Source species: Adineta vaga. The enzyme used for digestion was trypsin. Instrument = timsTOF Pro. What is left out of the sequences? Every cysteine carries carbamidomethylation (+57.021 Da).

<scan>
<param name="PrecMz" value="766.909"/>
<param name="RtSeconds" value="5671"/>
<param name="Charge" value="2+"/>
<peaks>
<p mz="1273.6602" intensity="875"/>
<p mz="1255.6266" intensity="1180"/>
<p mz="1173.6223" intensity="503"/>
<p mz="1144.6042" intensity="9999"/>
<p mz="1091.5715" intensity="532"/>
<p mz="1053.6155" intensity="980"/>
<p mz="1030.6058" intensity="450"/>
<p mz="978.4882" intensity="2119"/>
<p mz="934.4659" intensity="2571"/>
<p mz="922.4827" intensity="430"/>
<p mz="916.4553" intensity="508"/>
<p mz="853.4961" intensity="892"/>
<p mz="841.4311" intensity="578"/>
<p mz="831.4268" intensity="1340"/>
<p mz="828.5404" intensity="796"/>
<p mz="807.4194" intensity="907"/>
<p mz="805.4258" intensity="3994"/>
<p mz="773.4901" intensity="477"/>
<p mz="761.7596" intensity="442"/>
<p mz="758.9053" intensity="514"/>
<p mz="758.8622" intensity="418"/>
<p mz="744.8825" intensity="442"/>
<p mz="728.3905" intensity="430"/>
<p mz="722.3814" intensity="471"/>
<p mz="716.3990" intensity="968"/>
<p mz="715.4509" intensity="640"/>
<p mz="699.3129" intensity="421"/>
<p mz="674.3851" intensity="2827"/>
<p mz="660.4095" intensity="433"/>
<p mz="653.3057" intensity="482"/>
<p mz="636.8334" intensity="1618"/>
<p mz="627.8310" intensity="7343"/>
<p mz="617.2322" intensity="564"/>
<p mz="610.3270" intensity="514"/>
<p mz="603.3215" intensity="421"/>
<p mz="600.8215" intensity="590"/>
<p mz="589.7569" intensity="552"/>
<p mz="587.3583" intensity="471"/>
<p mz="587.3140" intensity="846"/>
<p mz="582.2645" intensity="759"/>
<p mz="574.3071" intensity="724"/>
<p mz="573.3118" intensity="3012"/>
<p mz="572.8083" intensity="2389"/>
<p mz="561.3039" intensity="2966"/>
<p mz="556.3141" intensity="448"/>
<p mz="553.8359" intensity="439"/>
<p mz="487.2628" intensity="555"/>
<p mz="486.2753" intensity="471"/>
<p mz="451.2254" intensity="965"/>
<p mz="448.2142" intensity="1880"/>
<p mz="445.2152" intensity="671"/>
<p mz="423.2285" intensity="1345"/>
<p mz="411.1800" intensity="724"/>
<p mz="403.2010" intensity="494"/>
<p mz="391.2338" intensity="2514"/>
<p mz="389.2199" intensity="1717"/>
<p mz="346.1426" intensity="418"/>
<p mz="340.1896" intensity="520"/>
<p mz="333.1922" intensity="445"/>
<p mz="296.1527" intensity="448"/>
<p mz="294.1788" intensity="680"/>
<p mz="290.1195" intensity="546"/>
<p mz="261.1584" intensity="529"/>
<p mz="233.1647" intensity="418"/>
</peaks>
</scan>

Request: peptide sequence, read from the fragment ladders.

The precursor appears at m/z 766.909 with charge 2+; its neutral mass is 1531.803 Da.

The y series is read from the C-terminus and starts from water plus a proton (19.018):
y 333.1922: +314.1744 = a gap that could be K + W
y 448.2142: +115.0220 = D
y 561.3039: +113.0897 = L/I
y 674.3851: +113.0812 = L/I
y 805.4258: +131.0407 = M
y 934.4659: +129.0401 = E
y 1144.6042: +210.1383 = a gap that could be L/I + P
Last y ion to whole peptide (MH+): 388.21 = a stretch of undetermined residues

b series, read from the N-terminus, starting from a proton (1.007):
b2 261.1584: +260.1511 = a gap that could be F + L/I
b3 389.2199: +128.0615 = Q
b4 486.2753: +97.0554 = P
b6 728.3905: +242.1152 = a gap that could be E + L/I, or N + Q

Given the precursor mass, the b ion at 486.2753 and the y ion at 934.4659 break bonds that are 113.08 apart: L/I

Together the steps give [gap 260.1511]QPLEMLLD[gap 314.1744], with each open stretch written as its mass. Read L as L or I.

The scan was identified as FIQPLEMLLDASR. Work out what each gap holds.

260.1511 Da is FI, whose residues add up to 260.152.
314.1744 Da is ASR, whose residues add up to 314.170.
Its calculated mass is 1531.807 Da, and the precursor gives 1531.803.

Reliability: 0.99
Ion assignments:
  333.1922 y3
  448.2142 y4
  561.3039 y5
  674.3851 y6
  805.4258 y7
  934.4659 y8
  1144.6042 y10
  572.8083 y10++
  636.8334 y11++
  261.1584 b2
  389.2199 b3
  486.2753 b4
  728.3905 b6
  916.4553 y8-H2O
  1255.6266 y11-NH3
  627.8310 y11-H2O++
  841.4311 b7-H2O
  233.1647 a2
  340.1896 internal PLE
  487.2628 internal LEML
  573.3118 y10++ iso1